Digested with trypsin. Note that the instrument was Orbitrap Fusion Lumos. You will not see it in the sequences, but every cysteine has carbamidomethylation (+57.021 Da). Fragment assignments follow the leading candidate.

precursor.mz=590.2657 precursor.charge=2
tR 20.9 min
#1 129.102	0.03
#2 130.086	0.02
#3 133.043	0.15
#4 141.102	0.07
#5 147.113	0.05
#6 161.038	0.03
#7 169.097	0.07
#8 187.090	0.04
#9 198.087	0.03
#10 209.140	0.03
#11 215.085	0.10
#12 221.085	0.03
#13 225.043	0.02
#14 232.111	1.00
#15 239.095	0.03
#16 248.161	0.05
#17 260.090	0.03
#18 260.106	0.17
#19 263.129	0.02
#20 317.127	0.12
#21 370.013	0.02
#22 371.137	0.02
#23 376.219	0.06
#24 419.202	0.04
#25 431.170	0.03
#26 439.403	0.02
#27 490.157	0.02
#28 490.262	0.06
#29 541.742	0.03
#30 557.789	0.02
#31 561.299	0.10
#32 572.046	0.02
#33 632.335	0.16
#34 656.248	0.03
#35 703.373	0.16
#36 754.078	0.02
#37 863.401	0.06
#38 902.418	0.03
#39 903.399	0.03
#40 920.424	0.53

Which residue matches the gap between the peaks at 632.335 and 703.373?
A gap of 71.038 fits alanine (A), residue mass 71.037.

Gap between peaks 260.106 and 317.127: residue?
Gap: 57.021 | Match: glycine (G) | Residue mass: 57.021

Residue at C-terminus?
Lysine, written K.

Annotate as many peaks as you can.
147.11 y(1) +K, 248.16 y(2) +T, 376.22 y(4) +GA, 490.26 y(5) +N, 561.30 y(6) +A, 632.34 y(7) +A, 703.37 y(8) +A, 863.40 y(9) +C, 920.42 y(10) +G, 260.11 b(2) +CV, 317.13 b(3) +G, 129.10 y(1)-H2O, 130.09 y(1)-NH3, 902.42 y(10)-H2O, 903.40 y(10)-NH3, 133.04 a(1), 232.11 a(2)

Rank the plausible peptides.
CVGCAAANGATK
How sure: almost certain

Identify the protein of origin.
Nitrogen fixation protein NifU (EHI_049620, A0A8U0WQ51), residues 291 to 302.